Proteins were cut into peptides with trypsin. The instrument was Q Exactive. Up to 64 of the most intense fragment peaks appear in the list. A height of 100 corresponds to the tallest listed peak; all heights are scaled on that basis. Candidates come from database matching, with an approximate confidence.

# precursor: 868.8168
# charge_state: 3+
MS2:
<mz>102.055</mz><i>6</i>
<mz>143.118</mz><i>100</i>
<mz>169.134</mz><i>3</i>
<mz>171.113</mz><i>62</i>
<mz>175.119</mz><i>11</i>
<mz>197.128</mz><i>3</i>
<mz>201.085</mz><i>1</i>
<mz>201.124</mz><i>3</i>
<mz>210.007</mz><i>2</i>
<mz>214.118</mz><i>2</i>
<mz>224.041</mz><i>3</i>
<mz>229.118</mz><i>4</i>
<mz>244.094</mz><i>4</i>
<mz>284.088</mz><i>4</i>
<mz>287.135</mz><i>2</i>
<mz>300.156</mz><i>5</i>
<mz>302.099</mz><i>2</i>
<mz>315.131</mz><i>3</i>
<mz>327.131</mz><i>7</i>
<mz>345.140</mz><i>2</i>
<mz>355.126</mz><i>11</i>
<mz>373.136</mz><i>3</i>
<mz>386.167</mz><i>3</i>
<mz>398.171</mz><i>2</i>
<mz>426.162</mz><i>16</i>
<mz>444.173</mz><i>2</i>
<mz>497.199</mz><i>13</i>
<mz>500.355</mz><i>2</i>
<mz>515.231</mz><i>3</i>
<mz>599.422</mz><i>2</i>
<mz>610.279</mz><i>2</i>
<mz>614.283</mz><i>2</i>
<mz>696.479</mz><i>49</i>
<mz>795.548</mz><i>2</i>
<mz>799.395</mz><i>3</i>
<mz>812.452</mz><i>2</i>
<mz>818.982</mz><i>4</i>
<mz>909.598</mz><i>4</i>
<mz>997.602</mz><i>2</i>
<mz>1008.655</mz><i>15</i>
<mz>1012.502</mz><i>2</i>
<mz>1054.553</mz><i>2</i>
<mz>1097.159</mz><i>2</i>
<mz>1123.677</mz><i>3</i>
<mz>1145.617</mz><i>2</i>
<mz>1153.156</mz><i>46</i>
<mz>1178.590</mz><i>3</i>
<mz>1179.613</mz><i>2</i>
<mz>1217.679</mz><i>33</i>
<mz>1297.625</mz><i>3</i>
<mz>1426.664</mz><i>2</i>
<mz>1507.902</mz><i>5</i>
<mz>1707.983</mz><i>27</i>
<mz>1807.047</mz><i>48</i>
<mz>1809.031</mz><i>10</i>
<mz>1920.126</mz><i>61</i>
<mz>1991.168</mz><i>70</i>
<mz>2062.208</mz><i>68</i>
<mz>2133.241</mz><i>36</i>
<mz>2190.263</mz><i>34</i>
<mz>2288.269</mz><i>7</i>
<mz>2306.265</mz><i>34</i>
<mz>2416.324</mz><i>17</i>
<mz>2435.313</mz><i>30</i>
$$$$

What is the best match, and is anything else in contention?
1) AVEN(deam)GAAAIVAEREVDVNVPVIIVR: 95%

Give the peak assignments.
143.118 [a2]; 1991.168 [y18]; 2062.208 [y19]; 171.113 [b2]; 1920.126 [y17]; 696.479 [y6]; 1807.047 [y16]; 1153.156 [y22++]; 2133.241 [y20]; 2190.263 [y21]; 1217.679 [y23++]; 1707.983 [y15]; 2416.324 [y23-H2O]; 1008.655 [y9]; 175.119 [y1]; 2288.269 [y22-NH3]; 102.055 [Imm-E]; 1507.902 [y13]; 300.156 [b3]; 909.598 [y8]; 229.118 [int VE]; 818.982 [y14++]; 284.088 [int EN(deam)G-H2O]; 244.094 [int N(deam)GA]; 197.128 [int VP]; 373.136 [int EN(deam)GA]; 1123.677 [y10]; 315.131 [int N(deam)GAA]; 201.124 [int VE-CO]; 169.134 [int VP-CO]; 214.118 [int VN]; 795.548 [y7]; 500.355 [y4]; 614.283 [b7]; 302.099 [int EN(deam)G]; 599.422 [y5]; 201.085 [int AE]

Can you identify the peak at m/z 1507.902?
The ion y13 gives the peak at m/z 1507.902; it corresponds to the last 13 residues (REVDVNVPVIIVR), charge 1+.

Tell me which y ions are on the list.
y1, y4, y5, y6, y7, y8, y9, y10, y13, y14, y15, y16, y17, y18, y19, y20, y21, y22 and y23.

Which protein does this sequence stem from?
UDP-N-acetylmuramoyl-L-alanyl-D-glutamate--2,6-diaminopimelate ligase (murE, Q03523), residues 57 to 81.

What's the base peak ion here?
The signal at m/z 143.118 is annotated a2: the first 2 residues (AV), charge 1+, minus CO.